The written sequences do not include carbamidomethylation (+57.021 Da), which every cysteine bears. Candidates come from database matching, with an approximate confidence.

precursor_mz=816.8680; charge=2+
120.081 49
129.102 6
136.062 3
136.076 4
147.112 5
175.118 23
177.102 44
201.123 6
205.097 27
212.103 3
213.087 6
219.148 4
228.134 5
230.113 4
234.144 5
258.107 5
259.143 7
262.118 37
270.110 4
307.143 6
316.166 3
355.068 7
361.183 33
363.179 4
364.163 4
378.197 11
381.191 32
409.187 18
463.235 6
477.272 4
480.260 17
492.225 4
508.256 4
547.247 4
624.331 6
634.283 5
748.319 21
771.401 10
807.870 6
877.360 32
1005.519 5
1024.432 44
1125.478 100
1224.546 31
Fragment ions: 175.118 [y1 +R], 361.183 [y3 +AD], 547.247 [y5 +AD], 634.283 [y6 +S], 748.319 [y7 +N], 877.360 [y8 +E], 1024.432 [y9 +F], 1125.478 [y10 +T], 1224.546 [y11 +V], 205.097 [b2 +GF], 262.118 [b3 +G], 409.187 [b4 +F], 508.256 [b5 +V], 177.102 [a2], 381.191 [a4], 480.260 [a5], 807.870 [prec-18^2], 201.123 [VT internal], 258.107 [ADA internal], 120.081 [immonium F]
Peptide candidates:
1. GFGFVTFENSADADR 0.99
Modifications: none
Molecular formula: C72H101N19O25
Calculated monoisotopic mass: 1631.7216 Da
Explained intensity: 81%
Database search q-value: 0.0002
Precursor neutral mass: 1631.721 Da

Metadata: The material is from Homo sapiens. Conditions of this sample: strain: Saos-2; material: cells; genotype: adenoviral overexpression of DNp73beta; extract: co-immunoprecipitate. The proteins were cleaved with trypsin. Acquired on Q Exactive HF with HCD.